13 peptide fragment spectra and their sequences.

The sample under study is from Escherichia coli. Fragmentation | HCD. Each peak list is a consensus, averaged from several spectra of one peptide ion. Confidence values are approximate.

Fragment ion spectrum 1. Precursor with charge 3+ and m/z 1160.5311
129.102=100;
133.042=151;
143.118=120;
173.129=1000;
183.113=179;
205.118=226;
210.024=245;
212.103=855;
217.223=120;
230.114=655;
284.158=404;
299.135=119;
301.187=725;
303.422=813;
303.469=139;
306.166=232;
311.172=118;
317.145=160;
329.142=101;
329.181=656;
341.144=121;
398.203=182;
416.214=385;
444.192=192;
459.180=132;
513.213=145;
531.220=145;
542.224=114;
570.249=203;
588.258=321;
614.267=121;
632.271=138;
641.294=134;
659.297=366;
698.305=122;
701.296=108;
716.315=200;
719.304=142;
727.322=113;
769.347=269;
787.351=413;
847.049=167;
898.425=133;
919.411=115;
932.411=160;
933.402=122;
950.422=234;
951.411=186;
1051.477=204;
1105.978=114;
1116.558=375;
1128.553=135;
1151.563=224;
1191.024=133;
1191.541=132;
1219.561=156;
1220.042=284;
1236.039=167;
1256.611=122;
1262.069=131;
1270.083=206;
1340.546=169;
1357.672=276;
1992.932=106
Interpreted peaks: C(cam) immonium (133.042), y2 (205.118), b3-H2O (212.103), b3 (230.114), internal SPV (284.158), a4 (301.187), y3 (306.166), b4-H2O (311.172), b4 (329.181), b5-H2O (398.203), b5 (416.214), b7-H2O (570.249), b7 (588.258), b8-H2O (641.294), b8 (659.297), b9-H2O (698.305), b9 (716.315), b10-H2O (769.347), b10 (787.351), b11-H2O (932.411), b11-H2O isotope (933.402), b11 (950.422), b11 isotope (951.411), b12 (1051.477), b25++ (1219.561), b26++ (1270.083), b14 (1340.546)
Best hit: ASAVSGDAGAYTC[Carbamidomethyl]EISDSASPVNKVTSTSC[Carbamidomethyl]TVTVS (90%)
Mods: carbamidomethylation on C13 and carbamidomethylation on C30
Explained intensity: 53%

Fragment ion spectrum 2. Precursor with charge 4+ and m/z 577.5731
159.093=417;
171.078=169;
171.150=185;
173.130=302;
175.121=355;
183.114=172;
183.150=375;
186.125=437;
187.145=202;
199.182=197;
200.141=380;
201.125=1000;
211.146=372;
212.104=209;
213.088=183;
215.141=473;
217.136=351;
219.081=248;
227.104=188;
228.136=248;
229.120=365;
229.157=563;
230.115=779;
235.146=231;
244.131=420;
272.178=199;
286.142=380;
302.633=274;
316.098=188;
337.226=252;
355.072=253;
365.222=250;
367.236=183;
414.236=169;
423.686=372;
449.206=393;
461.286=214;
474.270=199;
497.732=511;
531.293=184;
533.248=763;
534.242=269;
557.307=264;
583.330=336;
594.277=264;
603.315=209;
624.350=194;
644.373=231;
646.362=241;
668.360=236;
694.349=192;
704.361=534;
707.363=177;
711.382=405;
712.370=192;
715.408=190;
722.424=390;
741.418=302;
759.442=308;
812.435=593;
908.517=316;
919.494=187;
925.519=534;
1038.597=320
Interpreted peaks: W immonium (159.093), a2 (201.125), b2 (229.120), internal DGI (286.142), internal KDGI (414.236), y4 (461.286), y5 (624.350), y11-NH3++ (668.360), y6-NH3 (694.349), y6 (711.382), b7 (741.418), y7 (812.435), y8 (925.519), y9 (1038.597)
Best hit: DIVKDGILTQWLLTSYSARK (90%)
Mods: none
Explained intensity: 26%

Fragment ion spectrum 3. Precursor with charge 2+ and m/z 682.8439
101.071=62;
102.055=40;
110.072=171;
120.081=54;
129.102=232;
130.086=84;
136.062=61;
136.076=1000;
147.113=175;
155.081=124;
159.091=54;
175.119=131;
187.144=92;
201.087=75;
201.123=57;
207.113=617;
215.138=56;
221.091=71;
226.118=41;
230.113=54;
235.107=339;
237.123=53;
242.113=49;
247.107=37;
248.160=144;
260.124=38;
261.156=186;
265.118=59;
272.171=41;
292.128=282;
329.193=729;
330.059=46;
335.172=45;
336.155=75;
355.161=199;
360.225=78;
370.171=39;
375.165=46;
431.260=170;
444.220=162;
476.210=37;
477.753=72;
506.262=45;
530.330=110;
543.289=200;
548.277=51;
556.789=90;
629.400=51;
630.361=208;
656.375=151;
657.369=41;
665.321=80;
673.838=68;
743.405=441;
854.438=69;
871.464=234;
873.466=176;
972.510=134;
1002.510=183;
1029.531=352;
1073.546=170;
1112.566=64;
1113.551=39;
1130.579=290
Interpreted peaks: Q immonium (101.071), Y immonium (136.076), internal GP (155.081), y1 (175.119), internal SL (201.123), a2 (207.113), internal TQ (230.113), b2 (235.107), internal YT-CO (237.123), internal TGT-H2O (242.113), internal YT-H2O (247.107), internal TGT (260.124), internal YT (265.118), y2 (272.171), y3 (329.193), b3 (336.155), b4-H2O (375.165), y4 (444.220), b5-H2O (476.210), y9-H2O++ (477.753), y10-H2O++ (506.262), y5 (543.289), y11-H2O++ (556.789), y6 (656.375), y6 isotope (657.369), precursor-H2O++ (673.838), y7 (743.405), y8-NH3 (854.438), y8 (871.464), y9 (972.510), y10 (1029.531), y11-H2O (1112.566), y11-NH3 (1113.551), y11 (1130.579)
Best hit: AYTGTQSLVDGPR (99%)
Mods: none
Explained intensity: 64%

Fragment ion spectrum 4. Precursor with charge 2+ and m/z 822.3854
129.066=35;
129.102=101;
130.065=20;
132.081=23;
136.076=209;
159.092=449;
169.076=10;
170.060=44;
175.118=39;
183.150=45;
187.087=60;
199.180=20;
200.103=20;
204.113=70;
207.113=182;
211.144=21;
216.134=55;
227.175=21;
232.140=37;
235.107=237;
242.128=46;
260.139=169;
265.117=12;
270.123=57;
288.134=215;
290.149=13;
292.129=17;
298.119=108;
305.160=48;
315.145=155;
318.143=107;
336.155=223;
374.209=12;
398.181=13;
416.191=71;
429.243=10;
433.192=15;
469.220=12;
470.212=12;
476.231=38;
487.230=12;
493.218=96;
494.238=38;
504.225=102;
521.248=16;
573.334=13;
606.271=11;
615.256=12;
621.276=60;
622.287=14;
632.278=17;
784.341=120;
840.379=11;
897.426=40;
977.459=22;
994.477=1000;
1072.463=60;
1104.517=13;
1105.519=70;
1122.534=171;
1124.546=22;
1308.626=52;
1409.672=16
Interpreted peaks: Y immonium (136.076), W immonium (159.092), y1 (175.118), internal PI-CO (183.150), a2 (207.113), internal PI (211.144), y2 (232.140), b2 (235.107), internal TW-CO (260.139), internal YT (265.117), internal TW-H2O (270.123), internal TW (288.134), internal YQ (292.129), internal WQ (315.145), b3-H2O (318.143), b3 (336.155), internal PIY (374.209), internal TWQ-H2O (398.181), internal TWQ (416.191), y4 (493.218), b4-H2O (504.225), y5 (621.276), y5 isotope (622.287), b5-H2O (632.278), y6 (784.341), y7 (897.426), y8 (994.477), y9-H2O (1104.517), y9 (1122.534), y11 (1409.672)
Best hit: AYTWQPIYQTC[Carbamidomethyl]GR (99%)
Mods: carbamidomethylation on C11
Explained intensity: 78%
Source protein: Cyclic di-GMP phosphodiesterase PdeH (pdeH, P37646)
Position in protein: 31-43
Taxon: Escherichia coli

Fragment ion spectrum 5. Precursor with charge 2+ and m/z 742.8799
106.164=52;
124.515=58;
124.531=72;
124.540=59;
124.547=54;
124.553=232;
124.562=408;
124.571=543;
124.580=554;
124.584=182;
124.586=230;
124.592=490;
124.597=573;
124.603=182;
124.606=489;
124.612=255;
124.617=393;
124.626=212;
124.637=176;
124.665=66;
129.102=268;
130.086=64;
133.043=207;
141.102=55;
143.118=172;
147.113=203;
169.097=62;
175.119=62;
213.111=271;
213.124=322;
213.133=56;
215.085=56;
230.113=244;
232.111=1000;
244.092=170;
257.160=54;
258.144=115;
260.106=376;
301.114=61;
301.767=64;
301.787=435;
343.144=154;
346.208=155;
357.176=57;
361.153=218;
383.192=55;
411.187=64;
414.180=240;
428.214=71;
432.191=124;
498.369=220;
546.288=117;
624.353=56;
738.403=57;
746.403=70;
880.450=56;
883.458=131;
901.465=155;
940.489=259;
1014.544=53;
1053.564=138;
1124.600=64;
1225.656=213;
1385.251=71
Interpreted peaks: y1-H2O (129.102), y1-NH3 (130.086), a1 (133.043), y1 (147.113), a2 (232.111), y2-H2O (257.160), y2-NH3 (258.144), b2 (260.106), b3-H2O (343.144), y3 (346.208), b3 (361.153), b4-H2O (414.180), b4 (432.191), y5 (546.288), y7 (746.403), y8 (883.458), y9 (940.489), y10 (1053.564), y11 (1124.600), y12 (1225.656)
Best hit: C[Carbamidomethyl]VTALGHTVAEAQK (99%)
Mods: carbamidomethylation on C1
Explained intensity: 34%
Source protein: Phosphoribosylamine--glycine ligase (purD, P15640)
Position in protein: 386-399
Taxon: Escherichia coli

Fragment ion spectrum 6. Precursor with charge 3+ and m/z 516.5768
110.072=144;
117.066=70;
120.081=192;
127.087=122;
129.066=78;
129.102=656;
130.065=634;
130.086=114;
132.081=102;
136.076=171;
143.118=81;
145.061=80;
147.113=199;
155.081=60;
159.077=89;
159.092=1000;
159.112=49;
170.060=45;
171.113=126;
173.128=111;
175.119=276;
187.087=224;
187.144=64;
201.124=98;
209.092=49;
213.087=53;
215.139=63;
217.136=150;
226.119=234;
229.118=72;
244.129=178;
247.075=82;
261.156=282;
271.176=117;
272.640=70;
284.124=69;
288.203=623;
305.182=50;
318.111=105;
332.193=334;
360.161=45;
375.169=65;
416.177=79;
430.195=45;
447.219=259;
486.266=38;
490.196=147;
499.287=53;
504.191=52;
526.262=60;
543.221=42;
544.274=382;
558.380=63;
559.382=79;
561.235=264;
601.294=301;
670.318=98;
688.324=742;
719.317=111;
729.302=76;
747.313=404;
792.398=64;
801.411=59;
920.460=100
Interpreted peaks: internal SG-CO (117.066), internal GP-CO (127.087), y1-H2O (129.102), y1-NH3 (130.086), internal SG (145.061), y1 (147.113), internal GP (155.081), W immonium (159.092), internal LS-CO (173.128), internal LS (201.124), internal PN[Deamidated] (213.087), b2-H2O (226.119), b2 (244.129), internal MD (247.075), y2 (261.156), y5++ (272.640), internal PN[Deamidated]A (284.124), internal MDA (318.111), y3 (332.193), b3 (375.169), y4-NH3 (430.195), y4 (447.219), b4 (490.196), internal MDAW (504.191), b5-H2O (543.221), y5 (544.274), b5 (561.235), y6 (601.294), y7-H2O (670.318), y7 (688.324), a6 (719.317), b6-H2O (729.302), b6 (747.313), y8 (801.411)
Best hit: DKMDAWLSGPN[Deamidated]ANK (98%)
Mods: deamidation on N11
Explained intensity: 64%
Source protein: D-galactose/methyl-galactoside binding periplasmic protein MglB (mglB, P0AEE5)
Position in protein: 213-226
Taxon: Escherichia coli

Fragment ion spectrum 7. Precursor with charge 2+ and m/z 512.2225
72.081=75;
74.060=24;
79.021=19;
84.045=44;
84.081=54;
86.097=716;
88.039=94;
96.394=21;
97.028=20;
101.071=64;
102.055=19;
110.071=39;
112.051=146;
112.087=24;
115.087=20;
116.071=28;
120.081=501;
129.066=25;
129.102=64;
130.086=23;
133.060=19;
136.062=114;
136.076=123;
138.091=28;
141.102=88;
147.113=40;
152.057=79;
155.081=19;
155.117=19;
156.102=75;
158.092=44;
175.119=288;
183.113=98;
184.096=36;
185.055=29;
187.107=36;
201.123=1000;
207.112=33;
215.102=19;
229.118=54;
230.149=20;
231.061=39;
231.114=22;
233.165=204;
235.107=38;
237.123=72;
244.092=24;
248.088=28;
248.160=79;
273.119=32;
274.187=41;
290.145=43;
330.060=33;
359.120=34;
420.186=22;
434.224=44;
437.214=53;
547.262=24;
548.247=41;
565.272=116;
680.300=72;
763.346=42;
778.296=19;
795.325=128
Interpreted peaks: Q-NH3 immonium (84.045), L/I immonium (86.097), a1 (88.039), Q immonium (101.071), R-NH3 immonium (112.087), F immonium (120.081), y1-NH3 (158.092), y1 (175.119), a2 (201.123), b2 (229.118), internal N[Deamidated]D (231.061), internal DQ (244.092), y2-NH3 (273.119), y2 (290.145), internal N[Deamidated]DQ (359.120), y3-NH3 (420.186), y3 (437.214), y4-H2O (547.262), y4-NH3 (548.247), y4 (565.272), y5 (680.300), y6-NH3 (778.296), y6 (795.325)
Best hit: DLN[Deamidated]DQFDR (99%)
Mods: deamidation on N3
Explained intensity: 63%
Source protein: Cyclopropane-fatty-acyl-phospholipid synthase (cfa, P0A9H7)
Position in protein: 224-231
Taxon: Escherichia coli

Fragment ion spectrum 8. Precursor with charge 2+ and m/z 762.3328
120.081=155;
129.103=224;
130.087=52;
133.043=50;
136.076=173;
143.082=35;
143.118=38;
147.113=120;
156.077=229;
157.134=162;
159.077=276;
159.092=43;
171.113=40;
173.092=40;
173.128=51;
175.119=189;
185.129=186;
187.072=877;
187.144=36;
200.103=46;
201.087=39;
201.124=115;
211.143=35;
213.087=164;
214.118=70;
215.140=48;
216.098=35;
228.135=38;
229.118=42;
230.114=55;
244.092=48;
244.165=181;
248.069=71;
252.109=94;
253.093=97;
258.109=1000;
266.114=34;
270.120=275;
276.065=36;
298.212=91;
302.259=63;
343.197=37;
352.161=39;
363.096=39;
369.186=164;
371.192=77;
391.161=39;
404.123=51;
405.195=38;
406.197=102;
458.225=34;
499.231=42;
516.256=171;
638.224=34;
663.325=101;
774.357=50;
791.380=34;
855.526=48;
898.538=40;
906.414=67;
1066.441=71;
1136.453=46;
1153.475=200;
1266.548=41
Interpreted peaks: F immonium (120.081), C(cam) immonium (133.043), internal AA (143.082), y1 (156.077), internal AL-CO (157.134), a2 (159.077), internal LS-CO (173.128), internal AL (185.129), b2 (187.072), internal LS (201.124), internal VN (214.118), internal DQ-CO (216.098), a3 (230.114), internal DQ (244.092), internal SC[Carbamidomethyl] (248.069), y2-H2O (252.109), y2-NH3 (253.093), b3 (258.109), y2 (270.120), internal C[Carbamidomethyl]D (276.065), a4 (343.197), y3-NH3 (352.161), internal SC[Carbamidomethyl]D (363.096), y3 (369.186), b4 (371.192), internal DQF (391.161), internal C[Carbamidomethyl]DQ (404.123), b5 (458.225), y4-NH3 (499.231), y4 (516.256), y5 (663.325), y6-NH3 (774.357), y6 (791.380), y7 (906.414), y8 (1066.441), y9-NH3 (1136.453), y9 (1153.475), y10 (1266.548)
Best hit: DAALSC[Carbamidomethyl]DQFFVNH (99%)
Mods: carbamidomethylation on C6
Explained intensity: 72%
Source protein: Small ribosomal subunit protein uS2 (rpsB, P0A7V0)
Position in protein: 82-94
Taxon: Escherichia coli

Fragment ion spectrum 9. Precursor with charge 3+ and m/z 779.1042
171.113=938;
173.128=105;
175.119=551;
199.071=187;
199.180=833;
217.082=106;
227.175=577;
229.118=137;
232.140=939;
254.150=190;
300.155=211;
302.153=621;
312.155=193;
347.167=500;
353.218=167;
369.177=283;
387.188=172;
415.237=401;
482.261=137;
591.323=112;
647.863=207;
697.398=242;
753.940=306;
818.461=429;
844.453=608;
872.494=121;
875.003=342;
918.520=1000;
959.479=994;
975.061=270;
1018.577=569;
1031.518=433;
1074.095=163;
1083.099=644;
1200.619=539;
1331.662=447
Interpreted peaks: b2 (171.113), y1 (175.119), internal ES-H2O (199.071), internal ES (217.082), internal VE (229.118), b3 (300.155), b4-H2O (369.177), b4 (387.188), y3-NH3 (415.237), b5-H2O (482.261), y10++ (591.323), y11++ (647.863), y12++ (697.398), y13++ (753.940), y14++ (818.461), y7 (872.494), y15++ (875.003), y16++ (918.520), y17++ (975.061), y18++ (1018.577), y19-H2O++ (1074.095), y19++ (1083.099)
Best hit: AVESLSLELVLTAHPTEITRR (99%)
Mods: none
Explained intensity: 51%
Source protein: Phosphoenolpyruvate carboxylase (ppc, P00864)
Position in protein: 125-145
Taxon: Escherichia coli

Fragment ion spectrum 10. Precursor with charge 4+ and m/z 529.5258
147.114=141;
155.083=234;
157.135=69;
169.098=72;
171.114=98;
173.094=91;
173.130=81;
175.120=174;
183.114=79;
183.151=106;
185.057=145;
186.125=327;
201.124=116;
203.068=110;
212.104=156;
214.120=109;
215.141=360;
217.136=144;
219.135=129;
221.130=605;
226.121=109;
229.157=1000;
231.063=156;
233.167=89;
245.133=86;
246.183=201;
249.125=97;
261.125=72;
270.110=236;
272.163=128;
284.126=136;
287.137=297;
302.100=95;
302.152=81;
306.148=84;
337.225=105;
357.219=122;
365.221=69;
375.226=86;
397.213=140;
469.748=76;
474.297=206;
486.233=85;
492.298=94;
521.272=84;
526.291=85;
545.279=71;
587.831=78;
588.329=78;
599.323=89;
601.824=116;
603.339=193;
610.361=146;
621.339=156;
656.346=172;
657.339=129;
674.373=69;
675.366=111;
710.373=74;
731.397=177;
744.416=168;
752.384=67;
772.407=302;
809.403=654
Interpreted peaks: y1 (147.114), a2 (203.068), y2-NH3 (229.157), b2 (231.063), y2 (246.183), b3 (302.100), y3-H2O (357.219), y3 (375.226), y4 (474.297), y5 (603.339), b12++ (657.339), y6 (674.373), y7 (731.397)
Best hit: DDAEALKKALEEAGAEVEVK (99%)
Mods: none
Explained intensity: 26%
Source protein: Large ribosomal subunit protein bL12 (rplL, P0A7K2)
Position in protein: 102-121
Taxon: Escherichia coli

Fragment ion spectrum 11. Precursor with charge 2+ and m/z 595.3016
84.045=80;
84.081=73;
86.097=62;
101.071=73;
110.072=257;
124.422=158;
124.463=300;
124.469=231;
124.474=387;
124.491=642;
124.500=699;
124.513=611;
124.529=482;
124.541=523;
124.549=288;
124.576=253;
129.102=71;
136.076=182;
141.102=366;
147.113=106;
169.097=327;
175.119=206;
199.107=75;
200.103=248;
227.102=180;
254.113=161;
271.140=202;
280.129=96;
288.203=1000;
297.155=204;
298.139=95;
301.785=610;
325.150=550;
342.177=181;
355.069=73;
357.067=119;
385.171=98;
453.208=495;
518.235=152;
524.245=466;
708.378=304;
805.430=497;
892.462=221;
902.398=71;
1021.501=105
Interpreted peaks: E-H2O immonium (84.045), L/I immonium (86.097), H immonium (110.072), a2 (141.102), b2 (169.097), y1 (175.119), b3-H2O (280.129), y2 (288.203), b3 (298.139), b4 (385.171), internal PPHAD (518.235), y6 (708.378), y7 (805.430), y8 (892.462), b9 (902.398), y9 (1021.501)
Best hit: APESPPHADIR (99%)
Mods: none
Explained intensity: 31%
Source protein: Probable ABC transporter periplasmic-binding protein SapA (sapA, Q47622)
Position in protein: 22-32
Taxon: Escherichia coli

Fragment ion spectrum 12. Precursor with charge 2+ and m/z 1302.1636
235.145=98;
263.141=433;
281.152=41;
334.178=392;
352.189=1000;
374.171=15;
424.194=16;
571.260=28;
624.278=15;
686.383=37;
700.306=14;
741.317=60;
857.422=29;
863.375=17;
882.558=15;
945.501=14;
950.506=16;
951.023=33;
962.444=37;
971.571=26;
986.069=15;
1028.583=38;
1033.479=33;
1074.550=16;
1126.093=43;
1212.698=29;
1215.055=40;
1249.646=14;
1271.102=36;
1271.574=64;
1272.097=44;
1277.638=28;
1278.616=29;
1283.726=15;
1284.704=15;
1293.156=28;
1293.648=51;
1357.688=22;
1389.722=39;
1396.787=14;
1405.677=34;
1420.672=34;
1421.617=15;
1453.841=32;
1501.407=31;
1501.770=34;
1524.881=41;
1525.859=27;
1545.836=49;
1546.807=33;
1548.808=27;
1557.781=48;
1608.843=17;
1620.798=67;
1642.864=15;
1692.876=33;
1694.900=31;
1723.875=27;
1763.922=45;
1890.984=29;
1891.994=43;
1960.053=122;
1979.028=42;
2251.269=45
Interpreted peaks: y8 (945.501), y19-NH3++ (1028.583), y9 (1074.550), precursor-H2O++ (1293.156), precursor-NH3++ (1293.648), y12 (1389.722), y14 (1545.836), y15 (1692.876), y16 (1763.922), y18 (1960.053)
Best hit: AQDSEIPVAFGVLTTESIEQAIER (90%)
Mods: none
Explained intensity: 11%
Source protein: 6,7-dimethyl-8-ribityllumazine synthase (ribE, P61714)
Position in protein: 105-128
Taxon: Escherichia coli

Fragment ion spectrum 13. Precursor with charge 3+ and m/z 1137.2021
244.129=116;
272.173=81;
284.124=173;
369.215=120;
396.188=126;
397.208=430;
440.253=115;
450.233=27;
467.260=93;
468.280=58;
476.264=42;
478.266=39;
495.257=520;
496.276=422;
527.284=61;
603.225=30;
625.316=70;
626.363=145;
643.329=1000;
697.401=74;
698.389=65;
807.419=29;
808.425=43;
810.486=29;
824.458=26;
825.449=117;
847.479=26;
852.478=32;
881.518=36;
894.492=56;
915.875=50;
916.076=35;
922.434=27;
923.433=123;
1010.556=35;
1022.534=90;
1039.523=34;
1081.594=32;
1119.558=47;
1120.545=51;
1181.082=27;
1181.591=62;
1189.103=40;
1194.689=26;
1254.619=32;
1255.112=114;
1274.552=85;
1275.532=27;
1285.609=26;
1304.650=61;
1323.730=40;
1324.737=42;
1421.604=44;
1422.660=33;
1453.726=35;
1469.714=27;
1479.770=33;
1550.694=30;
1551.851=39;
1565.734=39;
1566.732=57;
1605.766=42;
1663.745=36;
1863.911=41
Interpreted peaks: y2 (272.173), y5 (626.363), y6 (697.401), y7 (810.486), y8 (881.518), y9 (1010.556), y10 (1081.594), y22++ (1181.591), y11 (1194.689), y23++ (1255.112), y24++ (1304.650), y12 (1323.730), y12 isotope (1324.737), y14 (1551.851), y30++ (1605.766)
Best hit: AQSGEDDVVFSDTSDYAAN[Deamidated]IELAEAIAPKEPR (90%)
Mods: deamidation on N19
Explained intensity: 15%
Source protein: Proline--tRNA ligase (proS, P16659)
Position in protein: 214-245
Taxon: Escherichia coli